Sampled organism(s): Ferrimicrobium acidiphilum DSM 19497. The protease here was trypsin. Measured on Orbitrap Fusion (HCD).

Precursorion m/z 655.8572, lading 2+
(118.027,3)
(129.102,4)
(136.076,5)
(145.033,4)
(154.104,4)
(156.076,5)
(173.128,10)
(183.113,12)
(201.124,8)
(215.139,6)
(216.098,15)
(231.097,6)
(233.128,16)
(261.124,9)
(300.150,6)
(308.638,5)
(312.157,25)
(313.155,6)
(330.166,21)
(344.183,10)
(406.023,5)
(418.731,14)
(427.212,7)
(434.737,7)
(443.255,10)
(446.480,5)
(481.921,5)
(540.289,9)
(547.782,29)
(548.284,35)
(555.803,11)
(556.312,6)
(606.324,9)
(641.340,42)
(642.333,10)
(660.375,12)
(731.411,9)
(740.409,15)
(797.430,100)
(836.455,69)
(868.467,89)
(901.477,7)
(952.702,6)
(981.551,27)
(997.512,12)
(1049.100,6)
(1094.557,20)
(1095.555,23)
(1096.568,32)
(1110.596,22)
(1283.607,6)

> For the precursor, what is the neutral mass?
Neutral mass = 2 × (m/z − 1.00728) = 1309.700 Da.

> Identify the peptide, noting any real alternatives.
- VTELAGVTIDRH [99%]

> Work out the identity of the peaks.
{"y7": 797.430, "y8": 868.467, "y5": 641.340, "y9": 981.551, "b3-H2O": 312.157, "y10": 1110.596, "b3": 330.166, "y6": 740.409, "b2-H2O": 183.113, "y10²⁺": 555.803, "b4": 443.255, "a2": 173.128, "internal TEL": 344.183, "y4": 540.289, "y11²⁺": 606.324, "b2": 201.124, "y8²⁺": 434.737, "internal TI": 215.139, "internal TE": 231.097, "y1": 156.076}

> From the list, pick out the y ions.
y1, y4, y5, y6, y7, y8, y9, y10 and y11.

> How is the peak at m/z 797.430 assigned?
m/z 797.430 is y7: the last 7 residues (GVTIDRH), charge 1+.